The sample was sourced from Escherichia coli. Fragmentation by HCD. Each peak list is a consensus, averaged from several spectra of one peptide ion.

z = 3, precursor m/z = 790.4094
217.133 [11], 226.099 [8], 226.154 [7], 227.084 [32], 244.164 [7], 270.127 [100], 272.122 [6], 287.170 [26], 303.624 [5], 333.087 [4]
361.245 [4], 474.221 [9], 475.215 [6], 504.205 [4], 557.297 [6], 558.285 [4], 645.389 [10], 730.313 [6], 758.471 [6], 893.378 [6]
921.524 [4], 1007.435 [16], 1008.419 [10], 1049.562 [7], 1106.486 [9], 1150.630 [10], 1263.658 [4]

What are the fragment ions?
{"361.25": "y3", "645.39": "y6", "758.47": "y7", "921.52": "y8", "1049.56": "y10", "1150.63": "y11", "558.29": "b5", "730.31": "b7", "893.38": "b8", "1007.44": "b9", "504.21": "b9^2+", "1106.49": "b10"}

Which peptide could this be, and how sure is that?
FTHATGDYNVITGAYLGNITLK
Match probability: 99%

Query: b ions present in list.
b5, b7, b8, b9 and b10.